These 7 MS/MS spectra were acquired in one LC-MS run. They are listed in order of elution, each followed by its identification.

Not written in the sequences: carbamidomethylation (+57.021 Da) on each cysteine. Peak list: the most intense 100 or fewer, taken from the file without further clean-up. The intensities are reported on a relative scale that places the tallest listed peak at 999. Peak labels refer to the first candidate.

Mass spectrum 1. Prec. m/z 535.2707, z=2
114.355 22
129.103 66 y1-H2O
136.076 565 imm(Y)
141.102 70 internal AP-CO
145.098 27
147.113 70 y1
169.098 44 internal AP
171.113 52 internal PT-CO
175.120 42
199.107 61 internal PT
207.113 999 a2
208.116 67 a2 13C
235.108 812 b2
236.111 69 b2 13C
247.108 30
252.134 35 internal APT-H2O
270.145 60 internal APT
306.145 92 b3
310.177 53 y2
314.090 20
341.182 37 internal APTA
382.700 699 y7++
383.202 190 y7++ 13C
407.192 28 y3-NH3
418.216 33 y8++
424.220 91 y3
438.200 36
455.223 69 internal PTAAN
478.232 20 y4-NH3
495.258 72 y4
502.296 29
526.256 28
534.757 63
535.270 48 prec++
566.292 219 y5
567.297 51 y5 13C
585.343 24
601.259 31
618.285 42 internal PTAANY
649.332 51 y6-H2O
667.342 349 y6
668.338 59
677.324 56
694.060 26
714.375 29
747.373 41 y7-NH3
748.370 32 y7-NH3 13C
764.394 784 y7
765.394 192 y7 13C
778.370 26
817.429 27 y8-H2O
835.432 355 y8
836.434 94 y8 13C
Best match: AYAPTAANYK [99%]
Modified residues: none | Molecular formula: C49H72N12O15 | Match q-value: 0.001 | Precursor neutral mass: 1068.527 Da | Order not shown by the fragments: A1-Y2

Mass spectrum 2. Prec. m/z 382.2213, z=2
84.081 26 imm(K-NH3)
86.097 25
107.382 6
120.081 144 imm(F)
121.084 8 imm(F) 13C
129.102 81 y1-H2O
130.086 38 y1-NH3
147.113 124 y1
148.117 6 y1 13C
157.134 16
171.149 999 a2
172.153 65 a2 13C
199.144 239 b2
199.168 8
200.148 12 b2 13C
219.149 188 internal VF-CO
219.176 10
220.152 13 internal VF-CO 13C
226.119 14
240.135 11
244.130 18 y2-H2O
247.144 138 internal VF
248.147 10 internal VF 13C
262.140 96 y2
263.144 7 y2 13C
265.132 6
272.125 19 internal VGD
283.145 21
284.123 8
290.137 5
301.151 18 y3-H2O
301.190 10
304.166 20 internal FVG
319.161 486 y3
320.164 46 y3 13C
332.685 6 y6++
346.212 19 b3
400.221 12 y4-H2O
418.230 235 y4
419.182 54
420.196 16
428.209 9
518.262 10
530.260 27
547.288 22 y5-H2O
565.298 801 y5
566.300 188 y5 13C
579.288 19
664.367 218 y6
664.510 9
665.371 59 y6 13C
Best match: VVFVGDK [99%]
Modified residues: none | Molecular formula: C36H58N8O10 | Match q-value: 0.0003 | From protein: Vitellogenin (RvY_01318-1, A0A1D1UN12) | Precursor neutral mass: 762.428 Da | Order not shown by the fragments: none

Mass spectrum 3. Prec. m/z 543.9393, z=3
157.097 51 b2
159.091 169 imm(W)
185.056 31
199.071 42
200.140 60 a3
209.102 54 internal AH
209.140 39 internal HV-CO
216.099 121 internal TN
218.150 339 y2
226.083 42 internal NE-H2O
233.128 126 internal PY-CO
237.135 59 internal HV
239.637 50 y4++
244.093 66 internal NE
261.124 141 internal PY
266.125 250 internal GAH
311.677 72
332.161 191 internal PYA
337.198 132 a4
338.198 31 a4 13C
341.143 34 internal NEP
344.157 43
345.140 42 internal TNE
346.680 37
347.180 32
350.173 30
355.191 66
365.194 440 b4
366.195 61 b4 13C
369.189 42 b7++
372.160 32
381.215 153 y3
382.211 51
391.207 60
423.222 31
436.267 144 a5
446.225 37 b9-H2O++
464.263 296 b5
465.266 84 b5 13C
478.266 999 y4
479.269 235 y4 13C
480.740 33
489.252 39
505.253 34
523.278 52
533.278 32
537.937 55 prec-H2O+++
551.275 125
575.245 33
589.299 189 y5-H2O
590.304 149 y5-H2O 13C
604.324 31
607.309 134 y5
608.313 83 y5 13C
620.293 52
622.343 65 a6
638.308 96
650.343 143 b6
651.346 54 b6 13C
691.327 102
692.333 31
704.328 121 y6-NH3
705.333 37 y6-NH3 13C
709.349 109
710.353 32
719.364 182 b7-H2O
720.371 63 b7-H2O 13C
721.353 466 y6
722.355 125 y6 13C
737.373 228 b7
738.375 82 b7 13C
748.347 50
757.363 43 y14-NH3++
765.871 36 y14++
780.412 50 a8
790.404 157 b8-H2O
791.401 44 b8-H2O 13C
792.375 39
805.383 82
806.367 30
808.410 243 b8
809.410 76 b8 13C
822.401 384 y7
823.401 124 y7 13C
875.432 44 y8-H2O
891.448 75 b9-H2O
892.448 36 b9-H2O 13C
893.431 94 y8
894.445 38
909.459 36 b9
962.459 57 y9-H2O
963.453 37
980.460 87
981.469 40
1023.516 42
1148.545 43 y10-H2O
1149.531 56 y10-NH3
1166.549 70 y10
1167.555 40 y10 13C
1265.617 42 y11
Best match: VGAHVWSATNEPYAK [99%]
Modified residues: none | Molecular formula: C74H108N20O22 | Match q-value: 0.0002 | Precursor neutral mass: 1628.796 Da | Order not shown by the fragments: A3-H4, A14-K15

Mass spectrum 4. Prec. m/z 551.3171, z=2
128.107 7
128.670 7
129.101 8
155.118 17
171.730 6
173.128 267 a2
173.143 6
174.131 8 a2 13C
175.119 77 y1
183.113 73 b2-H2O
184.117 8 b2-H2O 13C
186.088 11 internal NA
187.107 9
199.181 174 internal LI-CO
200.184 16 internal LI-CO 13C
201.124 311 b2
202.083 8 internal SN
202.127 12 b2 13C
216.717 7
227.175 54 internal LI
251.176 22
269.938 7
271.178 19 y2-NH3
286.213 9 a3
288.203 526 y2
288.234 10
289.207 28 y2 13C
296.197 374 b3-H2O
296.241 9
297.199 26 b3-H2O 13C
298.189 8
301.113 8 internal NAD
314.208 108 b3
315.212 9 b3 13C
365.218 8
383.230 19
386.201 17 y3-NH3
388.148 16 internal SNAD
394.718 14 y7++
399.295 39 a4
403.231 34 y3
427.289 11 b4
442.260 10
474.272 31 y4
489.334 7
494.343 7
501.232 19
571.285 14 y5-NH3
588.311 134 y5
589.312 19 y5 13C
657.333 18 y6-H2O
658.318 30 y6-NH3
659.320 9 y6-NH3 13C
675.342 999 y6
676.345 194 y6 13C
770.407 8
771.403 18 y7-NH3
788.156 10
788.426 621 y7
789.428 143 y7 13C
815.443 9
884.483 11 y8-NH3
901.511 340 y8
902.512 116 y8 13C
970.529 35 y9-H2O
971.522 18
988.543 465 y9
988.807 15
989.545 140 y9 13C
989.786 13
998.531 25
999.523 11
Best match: ISLISNADIR [99%]
Modified residues: none | Molecular formula: C47H84N14O16 | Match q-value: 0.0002 | From protein: Uncharacterized protein (RvY_07849, A0A1D1V3N4) | Precursor neutral mass: 1100.620 Da | Order not shown by the fragments: none

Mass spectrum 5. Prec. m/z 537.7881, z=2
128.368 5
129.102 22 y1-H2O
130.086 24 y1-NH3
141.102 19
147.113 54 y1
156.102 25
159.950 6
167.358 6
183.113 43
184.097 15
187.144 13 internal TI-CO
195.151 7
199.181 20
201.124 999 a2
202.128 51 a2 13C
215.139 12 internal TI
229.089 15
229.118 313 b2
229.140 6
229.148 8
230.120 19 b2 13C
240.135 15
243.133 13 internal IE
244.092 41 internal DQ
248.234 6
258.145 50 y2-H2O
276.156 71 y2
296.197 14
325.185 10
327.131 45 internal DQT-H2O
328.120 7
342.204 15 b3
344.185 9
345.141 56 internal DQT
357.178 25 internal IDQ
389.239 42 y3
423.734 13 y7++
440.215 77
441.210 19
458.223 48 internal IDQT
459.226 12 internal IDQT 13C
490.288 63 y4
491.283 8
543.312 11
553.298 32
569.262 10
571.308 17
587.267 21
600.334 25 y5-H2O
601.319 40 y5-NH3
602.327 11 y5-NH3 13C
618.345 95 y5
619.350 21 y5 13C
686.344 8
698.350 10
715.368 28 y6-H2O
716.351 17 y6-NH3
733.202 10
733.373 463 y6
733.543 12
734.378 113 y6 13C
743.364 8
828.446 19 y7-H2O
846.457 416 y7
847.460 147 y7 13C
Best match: DLIDQTIEK [99%]
Modified residues: none | Molecular formula: C46H79N11O18 | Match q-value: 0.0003 | From protein: Cytosolic-abundant heat soluble protein 1 (CAHS1, J7M799) | Precursor neutral mass: 1073.562 Da | Order not shown by the fragments: D1-L2

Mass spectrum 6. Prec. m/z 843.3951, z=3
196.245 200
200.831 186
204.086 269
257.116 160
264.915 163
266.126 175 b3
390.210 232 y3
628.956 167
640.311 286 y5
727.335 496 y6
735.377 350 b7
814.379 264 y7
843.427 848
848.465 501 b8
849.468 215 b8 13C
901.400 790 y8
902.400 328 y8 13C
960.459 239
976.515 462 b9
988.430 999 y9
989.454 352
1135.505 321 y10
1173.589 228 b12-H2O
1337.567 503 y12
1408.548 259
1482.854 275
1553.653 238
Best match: AGHLLQDLQGSASDFSSSSSYSQR [99%]
Modified residues: none | Molecular formula: C105H162N32O41 | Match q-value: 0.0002 | From protein: Uncharacterized protein (RvY_12593-1, A0A1D1VM12) | Precursor neutral mass: 2527.163 Da | Order not shown by the fragments: A1-H3, L4-D7, G10-A12, S13-D14, S20-Y21, S22-R24

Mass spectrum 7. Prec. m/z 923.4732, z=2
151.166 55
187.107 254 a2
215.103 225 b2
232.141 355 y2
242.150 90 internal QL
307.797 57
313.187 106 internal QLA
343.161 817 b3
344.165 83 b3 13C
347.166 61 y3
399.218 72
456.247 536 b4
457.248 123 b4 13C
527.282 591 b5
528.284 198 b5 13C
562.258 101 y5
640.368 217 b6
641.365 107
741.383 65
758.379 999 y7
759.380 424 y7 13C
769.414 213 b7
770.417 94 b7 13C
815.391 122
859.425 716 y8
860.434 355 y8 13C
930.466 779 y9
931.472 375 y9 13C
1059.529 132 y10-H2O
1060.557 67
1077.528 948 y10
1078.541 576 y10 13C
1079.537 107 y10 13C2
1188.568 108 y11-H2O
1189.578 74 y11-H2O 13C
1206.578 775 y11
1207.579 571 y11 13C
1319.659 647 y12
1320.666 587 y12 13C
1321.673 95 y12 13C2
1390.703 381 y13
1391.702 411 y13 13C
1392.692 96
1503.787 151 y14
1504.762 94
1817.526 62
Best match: DVQLALEFATPVNTDGR [99%]
Modified residues: none | Molecular formula: C80H128N22O28 | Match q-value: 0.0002 | From protein: Vitellogenin (RvY_01073-1, A0A1D1UL42) | Precursor neutral mass: 1844.932 Da | Order not shown by the fragments: D1-V2, P11-V12, N13-T14, G16-R17

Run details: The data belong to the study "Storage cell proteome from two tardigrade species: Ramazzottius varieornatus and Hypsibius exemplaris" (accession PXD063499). The study covers Ramazzottius varieornatus and Hypsibius exemplaris. Sample conditions: material: storage cells; treatment: starved 48 h. Protease: trypsin. The mass spectrometer used was Orbitrap Exploris 480, with HCD as the fragmentation method.